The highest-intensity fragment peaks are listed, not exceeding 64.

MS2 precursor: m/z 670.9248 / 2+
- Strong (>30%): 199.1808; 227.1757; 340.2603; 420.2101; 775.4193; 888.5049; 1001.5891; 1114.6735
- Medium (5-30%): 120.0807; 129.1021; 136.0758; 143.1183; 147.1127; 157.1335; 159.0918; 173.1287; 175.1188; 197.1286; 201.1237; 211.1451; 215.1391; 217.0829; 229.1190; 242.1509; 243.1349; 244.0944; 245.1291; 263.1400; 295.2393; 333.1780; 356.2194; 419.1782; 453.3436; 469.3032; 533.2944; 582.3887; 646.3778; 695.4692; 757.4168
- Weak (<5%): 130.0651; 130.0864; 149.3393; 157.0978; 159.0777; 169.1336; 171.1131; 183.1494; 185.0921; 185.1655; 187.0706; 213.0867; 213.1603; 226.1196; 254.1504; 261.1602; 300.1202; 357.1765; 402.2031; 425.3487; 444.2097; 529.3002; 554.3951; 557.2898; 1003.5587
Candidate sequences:
  LILLLEILSGEK [99%]
PTMs: none
Chemical formula: C63H113N13O18
Error: +1.8 ppm
Intensity explained: 75%
Bond coverage: 9 of 11
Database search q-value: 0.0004
Observed mass: 1339.835 Da
Annotation: 129.1021: y_1-H2O, 130.0864: y_1-NH3, 147.1127: y_1, 159.0777: internal GE-CO, 173.1287: internal LS-CO, 187.0706: internal GE, 199.1808: a_2, 201.1237: internal LS, 215.1391: internal LE-CO, 227.1757: b_2, 243.1349: internal LE, 333.1780: y_3, 340.2603: b_3, 356.2194: internal LLE, 402.2031: y_4-H2O, 420.2101: y_4, 425.3487: a_4, 453.3436: b_4, 469.3032: internal LLLE, 533.2944: y_5, 646.3778: y_6, 695.4692: b_6, 757.4168: y_7-H2O, 775.4193: y_7, 888.5049: y_8, 1001.5891: y_9, 1114.6735: y_10

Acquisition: Conditions of this sample: organism: Meandrina meandrites; material: coral nubbin (tissue with skeleton). Cleavage enzyme: trypsin. Run on Orbitrap Fusion Lumos.